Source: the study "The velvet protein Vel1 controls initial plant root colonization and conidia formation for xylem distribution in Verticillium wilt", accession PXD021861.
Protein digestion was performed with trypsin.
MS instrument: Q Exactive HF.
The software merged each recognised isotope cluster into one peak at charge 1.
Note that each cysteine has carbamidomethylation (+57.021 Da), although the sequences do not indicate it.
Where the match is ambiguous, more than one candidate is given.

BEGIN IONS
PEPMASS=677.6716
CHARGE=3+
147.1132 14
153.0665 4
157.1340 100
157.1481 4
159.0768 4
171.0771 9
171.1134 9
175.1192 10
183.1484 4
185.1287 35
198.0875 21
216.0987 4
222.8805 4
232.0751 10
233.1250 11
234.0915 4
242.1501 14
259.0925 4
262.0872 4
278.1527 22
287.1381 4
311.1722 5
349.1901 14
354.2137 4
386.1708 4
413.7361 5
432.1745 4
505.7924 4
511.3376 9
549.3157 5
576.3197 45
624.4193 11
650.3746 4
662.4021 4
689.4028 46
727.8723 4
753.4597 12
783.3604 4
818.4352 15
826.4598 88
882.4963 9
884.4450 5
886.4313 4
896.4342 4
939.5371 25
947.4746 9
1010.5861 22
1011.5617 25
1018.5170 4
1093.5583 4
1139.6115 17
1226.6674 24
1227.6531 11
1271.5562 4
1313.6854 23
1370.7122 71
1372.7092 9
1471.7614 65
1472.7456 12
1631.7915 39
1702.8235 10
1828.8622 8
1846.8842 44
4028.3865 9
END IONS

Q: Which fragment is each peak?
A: 147.1132: y1+; 278.1527: y2+; 349.1901: y3+; 576.3197: y6+; 689.4028: y7+; 826.4598: y8+; 413.7361: y8++; 939.5371: y9+; 1010.5861: y10+; 505.7924: y10++; 1139.6115: y11+; 1226.6674: y12+; 1313.6854: y13+; 1370.7122: y14+; 1471.7614: y15+; 1631.7915: y16+; 1702.8235: y17+; 1846.8842: y19+; 185.1287: b2+; 242.1501: b3+; 727.8723: y15-NH3++; 886.4313: y18-H2O++; 1828.8622: y19-H2O+; 311.1722: b4-H2O+; 157.1340: a2+; 159.0768: int. SA; 171.1134: int. IG; 198.0875: int. GSA-H2O; 216.0987: int. GSA; 232.0751: int. AC; 234.0915: int. CT-CO; 262.0872: int. CT

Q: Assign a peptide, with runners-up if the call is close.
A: AIGSACTGSSEAIHLGGLAMK (firm)

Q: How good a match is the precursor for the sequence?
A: The theoretical value, m/z 677.6714, yields a relative error of +0.2 ppm.

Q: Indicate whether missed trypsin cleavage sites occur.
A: None were missed.

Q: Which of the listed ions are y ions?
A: y1, y2, y3, y6, y7, y8, y9, y10, y11, y12, y13, y14, y15, y16, y17 and y19.

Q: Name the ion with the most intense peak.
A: That's a2+ at m/z 157.1340, in other words the first 2 residues (AI), charge 1+, minus CO.